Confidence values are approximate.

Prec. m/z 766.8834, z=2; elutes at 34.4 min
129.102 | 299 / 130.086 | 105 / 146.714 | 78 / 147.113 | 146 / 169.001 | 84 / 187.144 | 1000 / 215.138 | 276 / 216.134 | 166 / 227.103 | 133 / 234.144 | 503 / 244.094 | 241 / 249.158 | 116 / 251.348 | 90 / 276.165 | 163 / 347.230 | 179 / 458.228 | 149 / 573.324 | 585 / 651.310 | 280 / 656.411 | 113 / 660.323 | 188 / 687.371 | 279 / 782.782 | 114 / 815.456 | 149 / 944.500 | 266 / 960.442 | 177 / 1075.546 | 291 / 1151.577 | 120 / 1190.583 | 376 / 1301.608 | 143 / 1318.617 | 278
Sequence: TLQDMEKNPELSK
Probability correct: 0.99
Could also be: -
Modifications: none
Calculated mass: 1531.7552 Da
Mass error: -1.9 ppm
Cleavages seen: 10 of 12
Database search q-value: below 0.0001
From protein: Transport and Golgi organization protein 1 homolog (MIA3, Q5JRA6)
Position in protein: 161-173
Protein's organism: Homo sapiens
Precursor neutral mass: 1531.752 Da
Peak assignments:
129.102 | 299 y1-H2O / 130.086 | 105 y1-NH3 / 146.714 | 78 unknown / 147.113 | 146 y1 / 169.001 | 84 unknown / 187.144 | 1000 a2 / 215.138 | 276 b2 / 216.134 | 166 y2-H2O / 227.103 | 133 PE internal / 234.144 | 503 y2 / 244.094 | 241 QD internal / 249.158 | 116 unknown / 251.348 | 90 unknown / 276.165 | 163 unknown / 347.230 | 179 y3 / 458.228 | 149 b4 / 573.324 | 585 y5 / 651.310 | 280 y11-NH3^2+ / 656.411 | 113 unknown / 660.323 | 188 unknown / 687.371 | 279 y6 / 782.782 | 114 unknown / 815.456 | 149 y7 / 944.500 | 266 y8 / 960.442 | 177 b8 / 1075.546 | 291 y9 / 1151.577 | 120 unknown / 1190.583 | 376 y10 / 1301.608 | 143 y11-NH3 / 1318.617 | 278 y11

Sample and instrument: Organism of origin: Homo sapiens. Conditions of this sample: material: retinal pigment epithelium, organelle-enriched fraction; clinical group: early AMD (Minnesota Grading System stage 2). Cleaved with trypsin. Acquisition instrument: Orbitrap Fusion Lumos.